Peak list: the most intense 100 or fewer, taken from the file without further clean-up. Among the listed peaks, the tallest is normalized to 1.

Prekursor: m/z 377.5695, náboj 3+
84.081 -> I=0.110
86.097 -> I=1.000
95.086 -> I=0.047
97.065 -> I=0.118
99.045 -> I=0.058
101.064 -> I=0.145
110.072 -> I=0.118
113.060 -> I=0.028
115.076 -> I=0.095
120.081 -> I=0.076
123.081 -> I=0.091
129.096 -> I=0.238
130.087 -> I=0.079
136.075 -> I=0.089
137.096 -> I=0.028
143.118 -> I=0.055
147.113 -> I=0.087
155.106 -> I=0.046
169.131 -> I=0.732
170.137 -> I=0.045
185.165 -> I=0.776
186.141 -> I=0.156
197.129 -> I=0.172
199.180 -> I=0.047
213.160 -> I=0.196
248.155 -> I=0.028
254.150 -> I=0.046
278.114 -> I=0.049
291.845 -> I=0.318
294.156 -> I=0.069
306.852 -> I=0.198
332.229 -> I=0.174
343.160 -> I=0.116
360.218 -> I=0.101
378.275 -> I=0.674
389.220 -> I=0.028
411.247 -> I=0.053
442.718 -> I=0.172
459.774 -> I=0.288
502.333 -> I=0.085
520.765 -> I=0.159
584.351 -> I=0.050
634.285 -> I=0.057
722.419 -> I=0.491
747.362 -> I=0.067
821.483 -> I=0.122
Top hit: LVPVGYGIK[+57.0215]K [strong, 90%]
Theoretical neutral mass: 1129.6859 Da
Matched intensity: 50%
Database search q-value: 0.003
Order not shown by the fragments: L1-V2, G5-Y6, G7-I8
Annotation:
m/z 84.081: imm(K-NH3)
m/z 86.097: imm(L/I)
m/z 130.087: y1-NH3
m/z 136.075: imm(Y)
m/z 147.113: y1
m/z 185.165: a2
m/z 197.129: int. VP
m/z 213.160: b2
m/z 254.150: int. PVG
m/z 278.114: int. GYG
m/z 306.852: y8+++
m/z 332.229: y2
m/z 411.247: y7++
m/z 459.774: y8++
m/z 502.333: y4
m/z 722.419: y6
m/z 821.483: y7

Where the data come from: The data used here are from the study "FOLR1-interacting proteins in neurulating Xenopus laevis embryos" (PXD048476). Sample from Xenopus laevis. Stage 16 embryo lysates; FOLR1 immunoprecipitation with cross-linked protein G beads; short SDS-PAGE run; in-gel trypsin digestion; nanoLC C18 separation on Q Exactive Plus; top 15 HCD data-dependent acquisition; X! Tandem search. Digestion was done with trypsin.